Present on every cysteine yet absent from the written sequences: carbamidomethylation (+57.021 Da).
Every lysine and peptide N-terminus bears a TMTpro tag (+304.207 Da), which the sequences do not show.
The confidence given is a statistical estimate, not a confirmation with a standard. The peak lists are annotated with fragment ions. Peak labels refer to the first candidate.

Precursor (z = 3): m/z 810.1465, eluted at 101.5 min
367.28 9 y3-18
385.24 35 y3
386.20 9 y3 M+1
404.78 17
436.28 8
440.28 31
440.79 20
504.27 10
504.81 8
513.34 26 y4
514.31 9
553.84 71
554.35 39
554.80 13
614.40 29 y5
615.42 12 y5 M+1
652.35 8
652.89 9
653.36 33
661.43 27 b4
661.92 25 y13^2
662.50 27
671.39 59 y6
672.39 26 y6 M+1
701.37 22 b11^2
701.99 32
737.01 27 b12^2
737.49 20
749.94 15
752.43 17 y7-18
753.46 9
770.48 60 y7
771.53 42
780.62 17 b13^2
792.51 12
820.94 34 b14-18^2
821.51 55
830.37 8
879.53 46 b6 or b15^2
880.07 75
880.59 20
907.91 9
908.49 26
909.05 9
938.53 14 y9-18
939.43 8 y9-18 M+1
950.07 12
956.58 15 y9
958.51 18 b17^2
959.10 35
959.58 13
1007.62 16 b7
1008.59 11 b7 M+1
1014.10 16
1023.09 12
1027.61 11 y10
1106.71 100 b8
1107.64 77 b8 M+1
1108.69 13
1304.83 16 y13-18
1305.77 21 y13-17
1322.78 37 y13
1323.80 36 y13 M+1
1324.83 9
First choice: LTAAFAQVPVVASVVGTQPLR [99%]
Elemental formula: C105[13C]7H187N27[15N]2O30
Error: +0.1 ppm
Explained intensity: 54%
Backbone bonds with an ion: 11 of 20
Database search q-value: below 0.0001
Protein match: Glycerol uptake operon antiterminator regulatory protein (KY5_0501, A0A291Q1C0)
Residues: 16-36
Taxon: Streptomyces formicae
Observed mass: 2427.418 Da
Order not shown by the fragments: L1-A4, F5-Q7, P9-V11, P19-R21

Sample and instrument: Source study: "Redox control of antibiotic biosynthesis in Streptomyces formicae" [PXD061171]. The specimen is from Streptomyces formicae. Sample conditions: material: whole-cell biomass; medium: SFM agar; time: 5 days growth. Cleaved with trypsin. The measurements used Orbitrap Eclipse as the mass spectrometer and CID for fragmentation. Expect fragment mass errors of up to 0.5 m/z.